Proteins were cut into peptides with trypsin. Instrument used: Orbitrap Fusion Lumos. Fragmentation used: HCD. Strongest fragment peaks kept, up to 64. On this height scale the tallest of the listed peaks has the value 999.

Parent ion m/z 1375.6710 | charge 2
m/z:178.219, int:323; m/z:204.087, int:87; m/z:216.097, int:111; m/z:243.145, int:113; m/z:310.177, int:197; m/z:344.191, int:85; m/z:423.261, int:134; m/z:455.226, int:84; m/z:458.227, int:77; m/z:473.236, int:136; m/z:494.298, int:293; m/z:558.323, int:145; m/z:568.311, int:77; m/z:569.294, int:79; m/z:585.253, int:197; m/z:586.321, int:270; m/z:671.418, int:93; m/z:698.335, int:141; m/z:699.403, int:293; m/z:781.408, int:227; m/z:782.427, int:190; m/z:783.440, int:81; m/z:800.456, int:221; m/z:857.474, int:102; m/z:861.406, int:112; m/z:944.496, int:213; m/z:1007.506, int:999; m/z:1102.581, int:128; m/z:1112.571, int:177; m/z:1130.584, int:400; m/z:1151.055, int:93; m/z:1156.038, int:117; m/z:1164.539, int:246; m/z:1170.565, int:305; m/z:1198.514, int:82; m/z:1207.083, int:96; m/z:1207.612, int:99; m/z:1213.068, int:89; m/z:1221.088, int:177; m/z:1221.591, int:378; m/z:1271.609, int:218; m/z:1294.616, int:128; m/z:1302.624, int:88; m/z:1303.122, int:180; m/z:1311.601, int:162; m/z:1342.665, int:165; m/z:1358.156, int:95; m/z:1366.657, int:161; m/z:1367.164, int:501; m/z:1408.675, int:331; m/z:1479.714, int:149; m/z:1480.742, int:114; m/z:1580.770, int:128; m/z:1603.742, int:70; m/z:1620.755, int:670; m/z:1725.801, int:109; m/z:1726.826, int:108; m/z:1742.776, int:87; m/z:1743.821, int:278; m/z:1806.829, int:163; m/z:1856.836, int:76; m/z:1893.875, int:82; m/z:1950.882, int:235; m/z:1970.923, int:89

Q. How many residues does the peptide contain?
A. Peptide length = 24 residues.

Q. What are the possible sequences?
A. KNTEILTGSWPDHTYPEGTEAIYK (99%)

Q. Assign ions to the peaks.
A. 310.177 = y2; 423.261 = y3; 494.298 = y4; 781.408 = y7; 1007.506 = y9; 1170.565 = y10; 1271.609 = y11; 1408.675 = y12; 1620.755 = y14; 1806.829 = y15; 1893.875 = y16; 1950.882 = y17; 243.145 = b2; 344.191 = b3; 473.236 = b4; 586.321 = b5; 699.403 = b6; 800.456 = b7; 857.474 = b8; 944.496 = b9; 1130.584 = b10; 1342.665 = b12; 1479.714 = b13; 1580.770 = b14; 1743.821 = b15; 1164.539 = b21^2; 1221.088 = b22^2; 1302.624 = b23^2; 1603.742 = y14-NH3; 1303.122 = y23-NH3^2; 455.226 = b4-H2O; 568.311 = b5-H2O; 569.294 = b5-NH3; 1112.571 = b10-H2O; 1726.826 = b15-NH3; 1156.038 = b21-NH3^2; 558.323 = a5; 1366.657 = parent-H2O^2; 1367.164 = parent-NH3^2; 216.097 = NT internal; 458.227 = NTEI internal; 585.253 = PEGTEA internal; 1221.591 = b22^2 isotope